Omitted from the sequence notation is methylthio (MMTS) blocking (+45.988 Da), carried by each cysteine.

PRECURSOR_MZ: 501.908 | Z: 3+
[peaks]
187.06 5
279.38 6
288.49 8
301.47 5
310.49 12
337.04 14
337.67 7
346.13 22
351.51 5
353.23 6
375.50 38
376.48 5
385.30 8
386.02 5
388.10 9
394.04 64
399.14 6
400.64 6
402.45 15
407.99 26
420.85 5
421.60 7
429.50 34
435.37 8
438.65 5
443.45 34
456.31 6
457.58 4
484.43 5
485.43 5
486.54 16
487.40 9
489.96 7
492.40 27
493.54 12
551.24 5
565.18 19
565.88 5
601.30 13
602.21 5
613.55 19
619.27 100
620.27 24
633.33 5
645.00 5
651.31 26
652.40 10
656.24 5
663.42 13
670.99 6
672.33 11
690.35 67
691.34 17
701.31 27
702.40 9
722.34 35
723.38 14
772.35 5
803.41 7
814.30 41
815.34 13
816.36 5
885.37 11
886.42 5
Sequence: YDAHDVLADESLR
Posterior probability: 0.99
Alternatives: -
Mods: none; Formula: C64H98N18O24; Monoisotopic mass: 1502.7001 Da; Intensity explained: 49%; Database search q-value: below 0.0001; Protein: Glutaredoxin-related protein 5, mitochondrial (BEMITA_LOCUS5304, A0A9P0A7B7); Location: 70-82; Organism: Bemisia tabaci; Precursor neutral mass: 1502.702 Da
Annotated peaks: 619.27 [y(5)], 690.35 [y(6)], 814.30 [b(7)], 443.45 [b(8)++], 701.31 [b(6)], 407.99 [b(7)++], 620.27 [y(5) iso1], 346.13 [y(6)++], 613.55 [y(11)++], 565.18 [b(10)++], 691.34 [y(6) iso1], 402.45 [y(7)++], 601.30 [y(5)-H2O], 815.34 [b(7) iso1], 885.37 [b(8)], 672.33 [y(6)-H2O], 702.40 [b(6) iso1], 803.41 [y(7)], 670.99 [y(12)++], 886.42 [b(8) iso1]

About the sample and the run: The biological source of the sample is Bemisia tabaci. Experimental condition: material: whole adult insects; medium: cotton seedlings. Proteolysis: trypsin. The spectra were recorded on LTQ Orbitrap Velos. The fragment scans are low resolution (about ±0.5 m/z).